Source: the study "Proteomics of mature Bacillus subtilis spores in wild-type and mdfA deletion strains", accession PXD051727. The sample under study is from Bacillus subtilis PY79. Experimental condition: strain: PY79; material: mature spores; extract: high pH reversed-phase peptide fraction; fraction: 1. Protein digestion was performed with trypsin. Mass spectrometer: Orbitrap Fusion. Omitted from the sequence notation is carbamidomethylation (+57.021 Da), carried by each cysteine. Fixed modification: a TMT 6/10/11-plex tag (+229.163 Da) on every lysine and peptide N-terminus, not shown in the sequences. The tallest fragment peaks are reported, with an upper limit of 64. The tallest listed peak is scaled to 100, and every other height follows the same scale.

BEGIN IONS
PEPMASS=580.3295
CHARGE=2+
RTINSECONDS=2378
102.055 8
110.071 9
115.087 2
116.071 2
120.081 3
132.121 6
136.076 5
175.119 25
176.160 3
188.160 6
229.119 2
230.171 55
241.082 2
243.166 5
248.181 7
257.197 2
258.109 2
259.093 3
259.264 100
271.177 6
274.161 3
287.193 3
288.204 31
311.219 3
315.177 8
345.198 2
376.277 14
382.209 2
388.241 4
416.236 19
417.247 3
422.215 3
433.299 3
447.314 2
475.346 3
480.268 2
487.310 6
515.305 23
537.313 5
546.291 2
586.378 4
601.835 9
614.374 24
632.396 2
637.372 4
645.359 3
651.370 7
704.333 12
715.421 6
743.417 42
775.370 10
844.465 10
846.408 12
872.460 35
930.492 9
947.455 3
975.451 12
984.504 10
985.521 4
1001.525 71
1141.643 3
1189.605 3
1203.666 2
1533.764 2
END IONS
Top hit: GEVVEELR 99%
Elemental formula: C47[13C]4H87N12[15N]O17; Calculated monoisotopic mass: 1158.6447 Da; Precursor mass error: -0.3 ppm; Intensity explained: 45%; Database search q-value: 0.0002; Protein match: Phosphoglycerate kinase (pgk, P40924); Residues: 65-72; Order not fixed by the main ion series: none
Matched peaks:
230.171: tag ion
743.417: b5
872.460: b6
288.204: y2
175.119: y1
614.374: b4
515.305: b3
416.236: b2
844.465: a6
102.055: E immonium
271.177: y2-NH3
487.310: a3
715.421: a5
586.378: a4
388.241: a2
645.359: y5
417.247: y3
287.193: b1
546.291: y4